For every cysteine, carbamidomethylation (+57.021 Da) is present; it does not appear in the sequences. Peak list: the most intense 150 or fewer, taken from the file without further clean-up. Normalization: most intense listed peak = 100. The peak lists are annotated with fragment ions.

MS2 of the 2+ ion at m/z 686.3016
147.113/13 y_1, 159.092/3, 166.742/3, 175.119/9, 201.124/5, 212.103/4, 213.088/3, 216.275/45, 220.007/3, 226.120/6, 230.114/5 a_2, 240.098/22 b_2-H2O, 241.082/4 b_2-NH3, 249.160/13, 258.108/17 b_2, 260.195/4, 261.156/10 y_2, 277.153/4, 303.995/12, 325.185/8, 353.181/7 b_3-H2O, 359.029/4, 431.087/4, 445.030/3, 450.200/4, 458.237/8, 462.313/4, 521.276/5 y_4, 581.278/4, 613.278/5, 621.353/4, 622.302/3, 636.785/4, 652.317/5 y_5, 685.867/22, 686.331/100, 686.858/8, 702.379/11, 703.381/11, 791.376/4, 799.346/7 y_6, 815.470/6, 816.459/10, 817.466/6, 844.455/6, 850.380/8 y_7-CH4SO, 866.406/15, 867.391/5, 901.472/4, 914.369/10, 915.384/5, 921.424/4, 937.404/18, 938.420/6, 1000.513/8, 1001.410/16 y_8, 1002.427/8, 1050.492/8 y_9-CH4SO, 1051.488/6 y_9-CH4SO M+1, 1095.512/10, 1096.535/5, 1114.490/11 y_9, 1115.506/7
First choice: EQLSDM[+15.9949]MM[+15.9949]LNK
Confidence in the match: strong, 90%
Close rivals: EQLSDMM[+15.9949]M[+15.9949]LNK [very weak, 5%]
Positional isomers that this scan does not fully resolve.
Calculated monoisotopic mass: 1370.5880 Da
Precursor mass error: +0.5 ppm
Intensity explained: 24%
Cleavages seen: 7 of 10
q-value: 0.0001
Protein match: Ras GTPase-activating-like protein IQGAP1 (IQGAP1, A0A3Q1MIB0)
Observed mass: 1370.589 Da
Residues whose order the peaks leave open: E1-Q2, S4-D5, M8-L9

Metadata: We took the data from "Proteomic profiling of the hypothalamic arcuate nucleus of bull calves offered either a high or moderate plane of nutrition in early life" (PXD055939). This one is from Bos taurus. Experimental condition: material: hypothalamic arcuate nucleus. The digestion used trypsin. Mass spectrometer: Q Exactive HF. Fragmentation method: HCD.